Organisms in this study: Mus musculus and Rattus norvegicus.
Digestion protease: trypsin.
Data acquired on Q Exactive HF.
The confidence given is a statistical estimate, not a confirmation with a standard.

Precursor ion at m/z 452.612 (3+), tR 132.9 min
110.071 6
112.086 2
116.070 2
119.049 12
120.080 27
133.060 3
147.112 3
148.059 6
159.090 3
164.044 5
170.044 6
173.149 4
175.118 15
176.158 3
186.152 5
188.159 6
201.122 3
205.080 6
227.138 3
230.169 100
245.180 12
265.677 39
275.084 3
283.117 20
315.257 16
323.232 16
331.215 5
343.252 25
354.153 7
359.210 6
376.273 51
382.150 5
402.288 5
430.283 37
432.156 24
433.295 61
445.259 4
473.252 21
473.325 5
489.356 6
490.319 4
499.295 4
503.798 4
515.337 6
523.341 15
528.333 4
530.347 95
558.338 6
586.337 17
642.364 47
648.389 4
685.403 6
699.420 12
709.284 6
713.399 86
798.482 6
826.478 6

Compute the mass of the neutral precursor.
1354.814 Da, which is the difference m/z − 1.00728 multiplied by 3.

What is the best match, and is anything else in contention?
[TMT6plex]-LSPDAIPGK[TMT6plex]
How sure: 0.99

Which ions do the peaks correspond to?
whole tag at 230.169, y3 at 530.347, b5 at 713.399, y2 at 433.295, y1 at 376.273, b4 at 642.364, y3++ at 265.677, b2 at 430.283, b1 at 343.252, a1 at 315.257, a5 at 685.403, a6 at 798.482, b6 at 826.478, a2 at 402.288

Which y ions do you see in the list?
y1, y2 and y3.

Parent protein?
Fatty acid synthase (Fasn, P19096, Mus musculus), residues 1576 to 1584 (not unique: other genes encoding it, 1).

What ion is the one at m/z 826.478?
m/z 826.478 = b6; the first 6 residues (LSPDAI), charge 1+.

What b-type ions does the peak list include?
b1, b2, b4, b5 and b6.